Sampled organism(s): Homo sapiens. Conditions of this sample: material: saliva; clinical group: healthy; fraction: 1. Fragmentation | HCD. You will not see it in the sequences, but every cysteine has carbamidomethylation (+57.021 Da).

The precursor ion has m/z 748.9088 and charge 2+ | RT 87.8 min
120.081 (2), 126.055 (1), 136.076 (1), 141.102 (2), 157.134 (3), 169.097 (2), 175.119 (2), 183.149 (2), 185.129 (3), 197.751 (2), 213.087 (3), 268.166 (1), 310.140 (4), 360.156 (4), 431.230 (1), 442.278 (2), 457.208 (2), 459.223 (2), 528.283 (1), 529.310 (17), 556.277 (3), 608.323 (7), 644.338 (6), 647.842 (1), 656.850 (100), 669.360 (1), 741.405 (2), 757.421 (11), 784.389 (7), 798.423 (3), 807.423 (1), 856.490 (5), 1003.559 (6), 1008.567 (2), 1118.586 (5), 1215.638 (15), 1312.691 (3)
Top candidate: IAPPDFVLDSPIGR
Estimated confidence: 0.99
Modifications: none; Calculated monoisotopic mass: 1495.8035 Da; Precursor mass error: -0.3 ppm; Bond coverage: 10 of 13; From protein: Peroxisomal acyl-coenzyme A oxidase 3 (ACOX3, O15254); Taxon: Homo sapiens; Precursor neutral mass: 1495.803 Da; Stretches of unproven order: I1-A2, P11-G13
Peak identities: 656.850 is y12^2, 529.310 is y5, 1215.638 is y11, 757.421 is y7, 608.323 is y11^2, 1003.559 is y9, 644.338 is y6, 1118.586 is y10, 856.490 is y8, 310.140 is int PPD, 360.156 is int PDF, 556.277 is int PPDFV, 1312.691 is y12, 185.129 is b2, 157.134 is a2, 213.087 is int PD, 442.278 is y4, 457.208 is int PPDF, 169.097 is int AP, 175.119 is y1, 141.102 is int AP-CO, 459.223 is int PDFV, 120.081 is F immonium, 268.166 is int PIG, 669.360 is int PPDFVL, 647.842 is y12-H2O^2